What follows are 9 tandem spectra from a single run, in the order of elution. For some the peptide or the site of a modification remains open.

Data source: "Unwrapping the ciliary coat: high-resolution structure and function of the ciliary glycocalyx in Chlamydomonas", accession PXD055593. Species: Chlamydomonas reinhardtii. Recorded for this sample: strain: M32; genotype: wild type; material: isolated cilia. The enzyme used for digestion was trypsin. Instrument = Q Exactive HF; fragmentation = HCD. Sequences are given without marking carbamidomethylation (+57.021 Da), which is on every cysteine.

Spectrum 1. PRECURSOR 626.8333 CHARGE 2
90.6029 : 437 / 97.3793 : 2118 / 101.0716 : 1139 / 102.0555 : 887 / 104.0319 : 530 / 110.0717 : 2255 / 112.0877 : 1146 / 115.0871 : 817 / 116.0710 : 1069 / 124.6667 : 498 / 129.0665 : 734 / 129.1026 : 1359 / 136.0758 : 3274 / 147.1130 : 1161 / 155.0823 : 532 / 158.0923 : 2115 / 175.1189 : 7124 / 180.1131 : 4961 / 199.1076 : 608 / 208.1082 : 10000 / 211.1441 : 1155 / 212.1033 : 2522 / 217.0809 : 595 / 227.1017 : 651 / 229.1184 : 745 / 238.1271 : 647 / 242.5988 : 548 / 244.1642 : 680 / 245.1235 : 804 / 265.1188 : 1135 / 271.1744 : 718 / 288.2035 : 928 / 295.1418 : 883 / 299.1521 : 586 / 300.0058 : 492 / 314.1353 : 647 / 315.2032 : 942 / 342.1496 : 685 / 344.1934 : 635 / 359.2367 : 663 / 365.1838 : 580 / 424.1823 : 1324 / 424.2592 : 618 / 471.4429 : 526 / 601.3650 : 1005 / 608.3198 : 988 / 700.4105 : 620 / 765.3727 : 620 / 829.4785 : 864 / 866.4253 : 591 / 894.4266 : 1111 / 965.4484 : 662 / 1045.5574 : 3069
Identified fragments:
y1 +R	175.1189
y2 +L	288.2035
y3 +A	359.2367
y5 +LE	601.3650
y7 +VE	829.4785
b3 +QPS[-18.0106]	295.1418
b4 +E	424.1823
b7 +VEL	765.3727
b8 +E	894.4266
b9 +A	965.4484
y1-NH3	158.0923
y2-NH3	271.1744
b2-H2O	208.1082
a1	101.0716
a8	866.4253
int(EV)	229.1184
immonium E	102.0555
immonium R-NH3	112.0877
Call: QPS[-18.0106]EVELEALR (prob. 15%); or QPSE[-18.0106]VELEALR (prob. 10%)
Same sequence; the site is what is uncertain.

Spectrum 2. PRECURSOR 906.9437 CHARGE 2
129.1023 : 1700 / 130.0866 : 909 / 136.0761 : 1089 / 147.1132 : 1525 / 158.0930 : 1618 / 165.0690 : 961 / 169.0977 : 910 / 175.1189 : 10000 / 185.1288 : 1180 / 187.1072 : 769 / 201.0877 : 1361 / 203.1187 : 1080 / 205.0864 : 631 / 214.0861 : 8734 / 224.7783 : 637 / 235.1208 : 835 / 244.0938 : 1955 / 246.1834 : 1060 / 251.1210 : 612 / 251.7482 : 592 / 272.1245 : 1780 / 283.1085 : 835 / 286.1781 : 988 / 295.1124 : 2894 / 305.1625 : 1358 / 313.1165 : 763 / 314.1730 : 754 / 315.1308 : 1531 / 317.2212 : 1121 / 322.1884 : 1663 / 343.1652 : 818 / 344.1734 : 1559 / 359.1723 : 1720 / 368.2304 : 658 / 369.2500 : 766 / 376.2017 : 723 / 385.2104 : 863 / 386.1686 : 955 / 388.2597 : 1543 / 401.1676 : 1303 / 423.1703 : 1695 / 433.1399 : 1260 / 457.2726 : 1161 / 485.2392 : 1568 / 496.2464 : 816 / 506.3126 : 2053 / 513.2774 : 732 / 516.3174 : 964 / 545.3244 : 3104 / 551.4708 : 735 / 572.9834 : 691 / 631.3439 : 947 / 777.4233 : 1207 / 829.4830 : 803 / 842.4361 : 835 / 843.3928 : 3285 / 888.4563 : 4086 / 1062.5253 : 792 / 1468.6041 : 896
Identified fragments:
y1 +K	147.1132
y2 +V	246.1834
y3 +A	317.2212
y4 +A	388.2597
y5 +Q	516.3174
y6 +D	631.3439
y8 +VV	829.4830
b2 +FM[+15.9949]	295.1124
b3 +Q	423.1703
y1-H2O	129.1023
y1-NH3	130.0866
b3-CH4SO	359.1723
Call: FM[+15.9949]QMNESVVVDQAAVK picked at isotope +1 (prob. 85%)

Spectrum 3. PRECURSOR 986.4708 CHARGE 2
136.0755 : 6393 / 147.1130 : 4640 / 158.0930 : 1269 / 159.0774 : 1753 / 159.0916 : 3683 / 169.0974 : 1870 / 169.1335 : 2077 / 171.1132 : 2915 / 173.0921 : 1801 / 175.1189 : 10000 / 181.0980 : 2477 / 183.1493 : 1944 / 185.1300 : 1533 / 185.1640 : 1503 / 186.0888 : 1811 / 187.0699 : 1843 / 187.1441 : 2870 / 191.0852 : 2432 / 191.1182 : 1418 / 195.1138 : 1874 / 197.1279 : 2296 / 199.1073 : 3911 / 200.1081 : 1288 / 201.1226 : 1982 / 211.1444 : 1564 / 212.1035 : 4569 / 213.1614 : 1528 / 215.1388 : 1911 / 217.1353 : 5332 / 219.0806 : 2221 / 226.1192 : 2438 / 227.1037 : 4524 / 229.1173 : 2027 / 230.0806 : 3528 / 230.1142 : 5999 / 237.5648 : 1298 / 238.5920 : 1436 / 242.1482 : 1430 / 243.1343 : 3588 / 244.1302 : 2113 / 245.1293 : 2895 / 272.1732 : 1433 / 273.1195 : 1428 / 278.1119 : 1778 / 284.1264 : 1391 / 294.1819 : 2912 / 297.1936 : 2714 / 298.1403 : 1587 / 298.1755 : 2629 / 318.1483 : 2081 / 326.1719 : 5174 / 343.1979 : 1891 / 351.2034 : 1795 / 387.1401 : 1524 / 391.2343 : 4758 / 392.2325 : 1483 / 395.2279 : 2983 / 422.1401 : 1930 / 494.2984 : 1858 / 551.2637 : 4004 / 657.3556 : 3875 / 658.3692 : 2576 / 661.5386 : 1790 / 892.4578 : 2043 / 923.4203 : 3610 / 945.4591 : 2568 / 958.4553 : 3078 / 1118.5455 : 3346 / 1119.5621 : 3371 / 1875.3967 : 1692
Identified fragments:
y1 +K	147.1130
y2 +F	294.1819
y3 +P	391.2343
y4 +C	551.2637
y7 +VLE	892.4578
y9 +PE	1118.5455
b3 +AGT	230.1142
b4 +L	343.1979
b3-H2O	212.1035
int(APE)	298.1403
int(PEV)	326.1719
immonium Y	136.0755
Call: AGTLEYM[+15.9949]APEVLECPFK picked at isotope +1 (prob. 99%)

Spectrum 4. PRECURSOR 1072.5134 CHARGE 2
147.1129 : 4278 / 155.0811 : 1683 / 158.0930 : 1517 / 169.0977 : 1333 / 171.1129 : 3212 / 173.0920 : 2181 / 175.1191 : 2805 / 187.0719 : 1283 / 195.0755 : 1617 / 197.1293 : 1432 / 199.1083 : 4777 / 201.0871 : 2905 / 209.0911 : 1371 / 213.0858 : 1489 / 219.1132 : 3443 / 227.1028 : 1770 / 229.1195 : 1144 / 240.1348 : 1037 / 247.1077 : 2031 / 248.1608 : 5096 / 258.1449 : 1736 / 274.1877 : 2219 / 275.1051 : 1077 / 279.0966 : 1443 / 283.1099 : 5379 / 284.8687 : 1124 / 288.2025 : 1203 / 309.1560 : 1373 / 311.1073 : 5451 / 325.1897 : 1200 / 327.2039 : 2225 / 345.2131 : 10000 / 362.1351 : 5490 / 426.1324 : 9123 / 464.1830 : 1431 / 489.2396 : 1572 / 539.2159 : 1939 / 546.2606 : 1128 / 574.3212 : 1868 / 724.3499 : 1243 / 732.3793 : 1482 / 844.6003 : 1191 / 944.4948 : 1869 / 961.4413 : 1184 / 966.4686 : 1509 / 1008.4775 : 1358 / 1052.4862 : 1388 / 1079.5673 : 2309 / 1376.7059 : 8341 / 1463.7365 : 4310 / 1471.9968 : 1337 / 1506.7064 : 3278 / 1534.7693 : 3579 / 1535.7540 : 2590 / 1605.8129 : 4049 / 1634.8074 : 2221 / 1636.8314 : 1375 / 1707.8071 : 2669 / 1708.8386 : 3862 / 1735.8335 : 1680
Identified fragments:
y1 +K	147.1129
y2 +T	248.1608
y3 +P	345.2131
y6 +GAT	574.3212
y11	1079.5673
y14 +PAE	1376.7059
y15 +S	1463.7365
y15^2	732.3793
y16 +A	1534.7693
y17 +A	1605.8129
b2 +M[+15.9949]Y	311.1073
b3 +D	426.1324
b4 +L	539.2159
y3-H2O	327.2039
b2-CH4SO	247.1077
b3-CH4SO	362.1351
b15-CH4SO	1506.7064
a2	283.1099
int(AT-H2O)	155.0811
int(PA)	169.0977
int(TP-CO)	171.1129
int(AT)	173.0920
int(TP)	199.1083
int(AE)	201.0871
int(DL)	229.1195
int(YD)	279.0966
Call: M[+15.9949]YDLAASPAEILAADGATPTK + a sodium ion in place of a proton (+21.982 Da) (site open) (prob. 90%)

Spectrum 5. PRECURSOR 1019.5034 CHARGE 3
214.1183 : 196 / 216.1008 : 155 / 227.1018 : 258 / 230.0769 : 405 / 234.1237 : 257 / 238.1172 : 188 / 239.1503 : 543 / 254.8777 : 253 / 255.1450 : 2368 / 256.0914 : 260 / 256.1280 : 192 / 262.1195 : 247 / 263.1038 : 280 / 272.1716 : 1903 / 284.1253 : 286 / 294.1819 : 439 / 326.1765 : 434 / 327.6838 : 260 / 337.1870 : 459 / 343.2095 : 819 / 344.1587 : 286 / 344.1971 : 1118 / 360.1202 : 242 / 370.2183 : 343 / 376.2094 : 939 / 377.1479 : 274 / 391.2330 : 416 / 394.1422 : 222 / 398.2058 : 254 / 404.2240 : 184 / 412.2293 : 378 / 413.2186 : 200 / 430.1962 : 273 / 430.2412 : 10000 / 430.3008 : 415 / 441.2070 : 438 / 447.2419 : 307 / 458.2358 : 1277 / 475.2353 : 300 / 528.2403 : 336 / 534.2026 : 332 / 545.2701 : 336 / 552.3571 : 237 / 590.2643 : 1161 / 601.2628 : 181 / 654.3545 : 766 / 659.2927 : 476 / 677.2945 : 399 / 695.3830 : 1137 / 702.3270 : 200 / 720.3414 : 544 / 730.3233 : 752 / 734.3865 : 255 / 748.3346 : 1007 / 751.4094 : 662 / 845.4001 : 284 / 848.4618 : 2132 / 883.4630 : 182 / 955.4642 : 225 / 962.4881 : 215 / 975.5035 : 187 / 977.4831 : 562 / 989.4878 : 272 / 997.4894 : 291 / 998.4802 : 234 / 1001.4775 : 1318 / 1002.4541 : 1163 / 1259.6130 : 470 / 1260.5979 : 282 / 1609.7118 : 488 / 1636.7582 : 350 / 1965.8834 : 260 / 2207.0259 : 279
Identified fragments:
y4	458.2358
y6 +PV	654.3545
y6^2	327.6838
y7 +P	751.4094
y7^2	376.2094
y8 +P	848.4618
y17^2	955.4642
b3 +VRN	370.2183
b6 +PLD	695.3830
b8 +TS	883.4630
b9 +N	997.4894
b11 +FD	1259.6130
y3-NH3	344.1587
y4-NH3	441.2070
y7-NH3	734.3865
b2-NH3	239.1503
int(PAD)	284.1253
int(PPV)	294.1819
int(NFD)	377.1479
int(PPPV)	391.2330
Call: VRNPLDTSNFDNFDNVDLEPPPVPADR picked at isotope +3 (prob. 80%)

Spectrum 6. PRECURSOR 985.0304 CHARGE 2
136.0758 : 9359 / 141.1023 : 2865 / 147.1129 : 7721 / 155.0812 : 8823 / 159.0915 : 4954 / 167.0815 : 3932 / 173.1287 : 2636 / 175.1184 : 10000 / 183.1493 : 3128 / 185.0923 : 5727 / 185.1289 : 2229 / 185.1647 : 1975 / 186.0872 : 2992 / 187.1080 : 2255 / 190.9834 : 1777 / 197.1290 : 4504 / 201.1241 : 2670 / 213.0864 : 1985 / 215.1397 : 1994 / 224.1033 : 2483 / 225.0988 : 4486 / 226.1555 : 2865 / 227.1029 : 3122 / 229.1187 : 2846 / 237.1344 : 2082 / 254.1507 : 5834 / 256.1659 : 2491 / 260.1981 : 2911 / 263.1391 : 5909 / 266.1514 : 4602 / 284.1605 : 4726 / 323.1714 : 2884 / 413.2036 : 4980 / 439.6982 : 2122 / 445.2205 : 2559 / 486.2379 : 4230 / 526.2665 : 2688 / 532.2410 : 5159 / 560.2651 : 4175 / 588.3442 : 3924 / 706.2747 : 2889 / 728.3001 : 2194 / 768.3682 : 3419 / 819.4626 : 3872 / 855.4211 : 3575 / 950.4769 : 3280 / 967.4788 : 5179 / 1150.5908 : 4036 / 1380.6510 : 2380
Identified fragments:
y1 +K	147.1129
y2 +I	260.1981
y7	819.4626
b2 +PG	155.0812
b3 +V	254.1507
b5 +YD	532.2410
b7 +VH	768.3682
b10^2 +SPV	526.2665
b11 +V	1150.5908
a3	226.1555
int(SPV-H2O)	266.1514
int(SPV)	284.1605
int(PSVE)	413.2036
immonium Y	136.0758
Call: PGVYDVHSPVVPSVEFIK (prob. 90%)

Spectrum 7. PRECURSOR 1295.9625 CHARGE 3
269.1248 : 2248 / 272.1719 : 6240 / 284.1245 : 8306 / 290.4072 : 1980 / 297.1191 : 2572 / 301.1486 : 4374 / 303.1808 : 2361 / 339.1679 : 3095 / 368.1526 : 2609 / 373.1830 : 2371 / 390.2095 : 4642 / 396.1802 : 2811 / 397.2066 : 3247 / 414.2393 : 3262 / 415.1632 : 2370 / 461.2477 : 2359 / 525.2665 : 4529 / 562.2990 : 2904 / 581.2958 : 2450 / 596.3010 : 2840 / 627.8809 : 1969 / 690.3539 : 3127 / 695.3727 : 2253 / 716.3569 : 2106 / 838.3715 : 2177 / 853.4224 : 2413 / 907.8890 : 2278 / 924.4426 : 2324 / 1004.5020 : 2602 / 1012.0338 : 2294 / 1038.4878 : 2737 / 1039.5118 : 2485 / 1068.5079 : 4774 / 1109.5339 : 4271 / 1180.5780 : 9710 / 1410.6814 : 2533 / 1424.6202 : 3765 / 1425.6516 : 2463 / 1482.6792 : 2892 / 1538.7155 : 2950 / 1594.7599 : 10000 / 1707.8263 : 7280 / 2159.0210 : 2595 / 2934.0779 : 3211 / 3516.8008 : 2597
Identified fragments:
y2 +QR	303.1808
y3 +S	390.2095
y4 +A	461.2477
y5 +T	562.2990
y6 +Q	690.3539
y7 +Y	853.4224
y8 +A	924.4426
y9 +N	1038.4878
y10 +A	1109.5339
y11 +A	1180.5780
y13 +ED	1424.6202
y15 +GL	1594.7599
y16 +L	1707.8263
b3 +GKD	301.1486
b10	1068.5079
b14	1482.6792
y3-NH3	373.1830
b3-NH3	284.1245
b10-CH4SO	1004.5020
b21-H2O	2159.0210
int(PLEG)	397.2066
int(PEGM)	415.1632
int(PLEGQ)	525.2665
int(PLEGQA)	596.3010
Call: GKDTLTYM[+15.9949]AAPEGMPLEGQAVLGLEDAANAYQTASQR picked at isotope +2 (prob. 85%)

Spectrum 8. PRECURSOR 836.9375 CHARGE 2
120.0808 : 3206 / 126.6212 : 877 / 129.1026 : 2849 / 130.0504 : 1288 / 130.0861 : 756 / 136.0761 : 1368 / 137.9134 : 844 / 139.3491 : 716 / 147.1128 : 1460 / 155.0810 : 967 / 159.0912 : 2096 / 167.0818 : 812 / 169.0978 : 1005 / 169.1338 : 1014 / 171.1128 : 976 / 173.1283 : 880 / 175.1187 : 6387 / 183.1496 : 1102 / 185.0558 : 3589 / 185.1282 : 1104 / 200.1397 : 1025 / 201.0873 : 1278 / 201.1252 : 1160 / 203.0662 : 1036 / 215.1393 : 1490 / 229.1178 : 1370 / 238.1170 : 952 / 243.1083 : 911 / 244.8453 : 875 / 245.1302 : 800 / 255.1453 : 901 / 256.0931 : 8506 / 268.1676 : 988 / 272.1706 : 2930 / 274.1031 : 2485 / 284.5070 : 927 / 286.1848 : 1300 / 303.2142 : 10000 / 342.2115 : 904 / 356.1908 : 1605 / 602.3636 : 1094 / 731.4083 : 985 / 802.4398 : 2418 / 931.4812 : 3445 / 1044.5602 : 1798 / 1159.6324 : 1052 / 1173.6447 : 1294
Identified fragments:
y1 +R	175.1187
y2 +K	303.2142
y5 +LAD	602.3636
y6 +E	731.4083
y7 +A	802.4398
y8 +E	931.4812
y9 +L	1044.5602
b2 +DS	203.0662
b3 +A	274.1031
y2-NH3	286.1848
b2-H2O	185.0558
b3-H2O	256.0931
int(AL)	185.1282
int(EA)	201.0873
int(NQ)	243.1083
int(LNQ)	356.1908
Call: DSALNQLEAELADKR (prob. 99%)

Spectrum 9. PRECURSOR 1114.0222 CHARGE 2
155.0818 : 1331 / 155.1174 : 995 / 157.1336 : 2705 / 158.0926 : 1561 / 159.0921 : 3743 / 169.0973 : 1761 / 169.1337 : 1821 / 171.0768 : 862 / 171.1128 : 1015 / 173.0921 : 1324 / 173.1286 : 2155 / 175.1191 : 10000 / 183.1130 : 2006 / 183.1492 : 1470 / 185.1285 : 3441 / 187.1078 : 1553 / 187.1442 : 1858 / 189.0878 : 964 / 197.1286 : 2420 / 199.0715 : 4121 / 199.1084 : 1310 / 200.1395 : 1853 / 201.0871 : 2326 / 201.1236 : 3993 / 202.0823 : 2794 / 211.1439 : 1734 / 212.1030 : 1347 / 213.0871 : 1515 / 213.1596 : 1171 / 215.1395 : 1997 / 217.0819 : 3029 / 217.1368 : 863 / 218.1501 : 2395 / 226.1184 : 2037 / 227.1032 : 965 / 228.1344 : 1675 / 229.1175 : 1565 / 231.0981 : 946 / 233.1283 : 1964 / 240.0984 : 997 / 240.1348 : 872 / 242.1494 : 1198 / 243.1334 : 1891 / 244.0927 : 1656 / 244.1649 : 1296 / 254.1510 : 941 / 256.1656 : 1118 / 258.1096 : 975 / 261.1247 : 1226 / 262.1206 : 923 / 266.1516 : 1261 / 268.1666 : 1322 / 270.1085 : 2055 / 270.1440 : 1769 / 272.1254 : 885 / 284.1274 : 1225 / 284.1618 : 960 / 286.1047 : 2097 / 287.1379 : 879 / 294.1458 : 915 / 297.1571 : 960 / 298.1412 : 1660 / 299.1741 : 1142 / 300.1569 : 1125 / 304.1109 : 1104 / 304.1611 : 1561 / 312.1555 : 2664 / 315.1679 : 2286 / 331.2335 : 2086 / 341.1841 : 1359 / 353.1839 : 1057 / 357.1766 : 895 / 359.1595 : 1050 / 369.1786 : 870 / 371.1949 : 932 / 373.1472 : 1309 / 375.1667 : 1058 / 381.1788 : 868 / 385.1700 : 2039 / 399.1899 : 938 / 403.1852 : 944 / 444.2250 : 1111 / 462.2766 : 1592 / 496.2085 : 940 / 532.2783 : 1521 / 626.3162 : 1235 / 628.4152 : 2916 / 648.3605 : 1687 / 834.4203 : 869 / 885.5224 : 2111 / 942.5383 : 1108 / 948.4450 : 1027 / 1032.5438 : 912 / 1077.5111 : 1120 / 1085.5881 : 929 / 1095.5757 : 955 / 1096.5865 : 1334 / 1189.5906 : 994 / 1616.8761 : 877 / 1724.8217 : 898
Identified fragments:
y2 +AK	218.1501
y3 +L	331.2335
y4 +M	462.2766
y5 +W	648.3605
y7 +AD	834.4203
b2 +ES	217.0819
y2-H2O	200.1395
y2-NH3	201.1236
b2-H2O	199.0715
b3-H2O	312.1555
b4-H2O	399.1899
b6-H2O	626.3162
a2	189.0878
immonium W	159.0921
Call: ESLSNLAEN[+0.9840]FDTAADWMLAK (prob. 60%); or ESLSNLAENFDTAADWMLAK picked at isotope +1 (prob. 25%); or ESLSN[+0.9840]LAENFDTAADWMLAK (prob. 5%)
Deamidation and a 13C precursor both add about 1 Da.